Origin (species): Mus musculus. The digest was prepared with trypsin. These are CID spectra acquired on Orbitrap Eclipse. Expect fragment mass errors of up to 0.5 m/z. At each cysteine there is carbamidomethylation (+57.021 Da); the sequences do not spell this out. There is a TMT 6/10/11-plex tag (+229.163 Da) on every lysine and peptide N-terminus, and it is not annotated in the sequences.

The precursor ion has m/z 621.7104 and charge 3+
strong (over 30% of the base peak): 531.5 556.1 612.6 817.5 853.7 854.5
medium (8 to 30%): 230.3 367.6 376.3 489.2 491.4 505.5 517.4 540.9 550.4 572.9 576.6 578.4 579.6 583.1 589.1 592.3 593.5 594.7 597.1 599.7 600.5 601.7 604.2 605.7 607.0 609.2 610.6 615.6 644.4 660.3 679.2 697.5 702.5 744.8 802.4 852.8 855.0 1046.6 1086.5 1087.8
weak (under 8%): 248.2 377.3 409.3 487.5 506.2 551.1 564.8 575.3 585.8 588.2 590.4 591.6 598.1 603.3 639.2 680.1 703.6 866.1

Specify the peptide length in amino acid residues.
10 amino acid residues.

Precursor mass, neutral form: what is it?
It comes to 1862.109 Da, via (m/z − 1.00728) × 3.

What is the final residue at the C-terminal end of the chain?
K, that is, lysine.

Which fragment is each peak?
376.3 y1 +K; 489.2 y2 +L; 576.6 y3 +S; 802.4 y5 +PE; 1046.6 y7 +PF; 702.5 y8^2 +K; 817.5 b3 +TEK; 409.3 b3^2; 531.5 b5^2 +PF; 644.4 b7^2 +PE; 744.8 b9^2 +SL; 377.3 y1 13C

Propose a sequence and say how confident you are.
TEKPFPESLK
Probability correct: 99%

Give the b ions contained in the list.
b3, b5, b7 and b9.

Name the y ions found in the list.
y1, y2, y3, y5, y7 and y8.

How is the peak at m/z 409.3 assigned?
m/z 409.3 is b3^2: the first 3 residues (TEK), charge 2+.